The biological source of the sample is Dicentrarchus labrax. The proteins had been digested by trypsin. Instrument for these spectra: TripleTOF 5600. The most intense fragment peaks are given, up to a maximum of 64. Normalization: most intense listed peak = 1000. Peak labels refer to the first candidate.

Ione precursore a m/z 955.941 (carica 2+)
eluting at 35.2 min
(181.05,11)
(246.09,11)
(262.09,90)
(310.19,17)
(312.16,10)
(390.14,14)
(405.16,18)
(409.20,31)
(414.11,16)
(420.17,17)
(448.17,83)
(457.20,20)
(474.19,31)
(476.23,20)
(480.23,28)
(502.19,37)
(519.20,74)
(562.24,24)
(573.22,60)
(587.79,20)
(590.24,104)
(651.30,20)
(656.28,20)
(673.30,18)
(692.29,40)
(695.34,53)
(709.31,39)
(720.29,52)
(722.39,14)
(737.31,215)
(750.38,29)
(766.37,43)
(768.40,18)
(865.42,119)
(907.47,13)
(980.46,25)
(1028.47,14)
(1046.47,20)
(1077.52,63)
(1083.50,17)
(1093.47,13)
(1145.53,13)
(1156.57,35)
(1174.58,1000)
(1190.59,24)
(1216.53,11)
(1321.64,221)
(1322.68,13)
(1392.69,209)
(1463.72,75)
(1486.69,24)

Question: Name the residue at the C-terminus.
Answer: Residue: lysine (K).

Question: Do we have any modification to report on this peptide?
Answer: Yes; oxidation on M2.

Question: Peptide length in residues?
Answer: The peptide is 17 residues long.

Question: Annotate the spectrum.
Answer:
695.34	y6
766.37	y7 +A
980.46	y9 +DV
1077.52	y10 +P
1174.58	y11 +P
587.79	y11²⁺
1321.64	y12 +F
1392.69	y13 +A
1463.72	y14 +A
262.09	b2 +NM(ox)
448.17	b3 +W
519.20	b4 +A
590.24	b5 +A
737.31	b6 +F
1145.53	b10
1216.53	b11 +A
1486.69	b14 +GNV
1156.57	y11-H2O
573.22	b5-NH3
720.29	b6-NH3
420.17	a3
562.24	a5
476.23	int WAAF

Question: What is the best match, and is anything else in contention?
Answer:
* NM(ox)WAAFPPDVAGNVDYK	high

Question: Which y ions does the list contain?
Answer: y6, y7, y9, y10, y11, y12, y13 and y14.

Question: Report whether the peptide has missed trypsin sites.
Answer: None.